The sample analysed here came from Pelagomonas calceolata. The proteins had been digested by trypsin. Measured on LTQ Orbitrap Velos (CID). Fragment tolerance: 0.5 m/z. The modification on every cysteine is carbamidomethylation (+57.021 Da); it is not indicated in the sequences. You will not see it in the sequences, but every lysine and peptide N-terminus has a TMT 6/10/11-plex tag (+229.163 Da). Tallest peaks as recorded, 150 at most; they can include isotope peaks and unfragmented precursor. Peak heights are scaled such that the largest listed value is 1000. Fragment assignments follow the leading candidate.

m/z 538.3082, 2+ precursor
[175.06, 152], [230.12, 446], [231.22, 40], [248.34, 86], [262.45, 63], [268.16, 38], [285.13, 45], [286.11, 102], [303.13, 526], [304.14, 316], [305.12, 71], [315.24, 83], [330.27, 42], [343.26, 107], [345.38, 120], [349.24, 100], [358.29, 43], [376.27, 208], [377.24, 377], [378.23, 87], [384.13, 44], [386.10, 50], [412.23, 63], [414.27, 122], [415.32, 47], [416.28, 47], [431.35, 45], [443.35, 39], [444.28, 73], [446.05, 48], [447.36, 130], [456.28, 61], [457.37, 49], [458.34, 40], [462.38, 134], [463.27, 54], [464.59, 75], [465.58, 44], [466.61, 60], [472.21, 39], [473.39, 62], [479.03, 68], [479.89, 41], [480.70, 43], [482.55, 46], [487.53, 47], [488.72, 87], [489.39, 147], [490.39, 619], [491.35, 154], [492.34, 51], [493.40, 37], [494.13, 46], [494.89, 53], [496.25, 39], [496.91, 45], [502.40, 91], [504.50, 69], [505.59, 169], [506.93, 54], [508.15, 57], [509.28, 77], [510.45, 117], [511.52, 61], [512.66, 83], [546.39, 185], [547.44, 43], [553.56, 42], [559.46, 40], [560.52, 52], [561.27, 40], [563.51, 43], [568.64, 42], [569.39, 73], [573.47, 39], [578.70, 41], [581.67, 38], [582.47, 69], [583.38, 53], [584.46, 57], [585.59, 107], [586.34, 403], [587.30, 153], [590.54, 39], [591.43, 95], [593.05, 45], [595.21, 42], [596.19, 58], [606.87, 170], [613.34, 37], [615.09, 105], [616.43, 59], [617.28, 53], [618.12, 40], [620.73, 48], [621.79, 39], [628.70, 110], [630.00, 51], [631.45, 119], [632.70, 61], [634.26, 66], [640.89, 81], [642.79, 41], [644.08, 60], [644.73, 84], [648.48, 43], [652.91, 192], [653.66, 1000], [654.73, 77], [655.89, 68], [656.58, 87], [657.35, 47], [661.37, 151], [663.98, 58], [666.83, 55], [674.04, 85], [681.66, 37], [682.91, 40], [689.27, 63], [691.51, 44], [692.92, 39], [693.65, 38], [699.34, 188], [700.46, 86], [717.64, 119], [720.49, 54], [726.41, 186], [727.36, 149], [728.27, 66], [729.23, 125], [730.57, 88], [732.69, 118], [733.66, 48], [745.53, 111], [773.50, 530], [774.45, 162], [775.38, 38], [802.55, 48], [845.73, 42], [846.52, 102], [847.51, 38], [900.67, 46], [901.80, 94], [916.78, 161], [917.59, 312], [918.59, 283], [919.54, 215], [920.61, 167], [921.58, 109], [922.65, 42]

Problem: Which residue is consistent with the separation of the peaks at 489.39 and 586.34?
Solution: The peaks are 96.95 apart, matching proline (P) with residue mass 97.05.

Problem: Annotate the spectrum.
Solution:
y1 +R 175.06
y2 +Q 303.13
y4 +GE 489.39
y5 +P 586.34
y6 +I 699.34
b1 +F 377.24
b2 +I 490.39
b5 +PGE 773.50
y2-NH3 286.11
a1 349.24
a2 462.38
a3 559.46
b1 13C 378.23
b2 13C 491.35
y6 13C 700.46
b5 13C 774.45

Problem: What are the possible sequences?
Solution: FIPGEQR
Estimated probability: 0.95